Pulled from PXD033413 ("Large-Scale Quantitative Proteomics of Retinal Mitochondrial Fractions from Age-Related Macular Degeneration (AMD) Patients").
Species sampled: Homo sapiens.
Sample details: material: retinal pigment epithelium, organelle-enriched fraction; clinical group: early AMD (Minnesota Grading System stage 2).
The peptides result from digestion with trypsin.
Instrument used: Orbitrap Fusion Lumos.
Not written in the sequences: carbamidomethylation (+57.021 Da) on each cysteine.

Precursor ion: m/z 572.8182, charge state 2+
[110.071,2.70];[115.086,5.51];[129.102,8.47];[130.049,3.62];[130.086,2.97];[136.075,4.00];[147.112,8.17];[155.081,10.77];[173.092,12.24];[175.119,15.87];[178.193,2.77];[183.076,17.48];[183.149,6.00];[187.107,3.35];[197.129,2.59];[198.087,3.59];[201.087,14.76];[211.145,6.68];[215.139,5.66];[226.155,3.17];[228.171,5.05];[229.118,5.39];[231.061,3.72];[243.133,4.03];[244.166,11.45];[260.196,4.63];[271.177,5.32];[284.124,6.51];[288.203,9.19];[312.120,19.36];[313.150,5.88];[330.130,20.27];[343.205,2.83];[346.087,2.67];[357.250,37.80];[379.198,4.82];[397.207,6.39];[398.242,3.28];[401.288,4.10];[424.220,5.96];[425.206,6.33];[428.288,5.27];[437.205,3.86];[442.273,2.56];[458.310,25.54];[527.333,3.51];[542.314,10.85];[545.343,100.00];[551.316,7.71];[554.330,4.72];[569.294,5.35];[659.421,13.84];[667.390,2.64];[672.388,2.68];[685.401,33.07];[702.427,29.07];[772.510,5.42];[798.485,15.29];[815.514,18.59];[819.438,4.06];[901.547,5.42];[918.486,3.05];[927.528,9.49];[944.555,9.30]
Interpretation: EAERASIQIK (confident)
Chemical formula: C48H85N15O17; Precursor mass error: -2.6 ppm; Bonds covered: 6 of 9; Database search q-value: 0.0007; From protein: HEAT repeat-containing protein 3 (HEATR3, Q7Z4Q2); Taxon: Homo sapiens; Observed mass: 1143.622 Da; Order not shown by the fragments: E1-A2, A5-I7
Annotated peaks:
y1	147.112
y2	260.196
y6	659.421
y7	815.514
y8	944.555
b2	201.087
b3	330.130
b7 2+	379.198
y1-H2O	129.102
y1-NH3	130.086
y7-NH3	798.485
y8-NH3	927.528
b2-H2O	183.076
b3-H2O	312.120
a2	173.092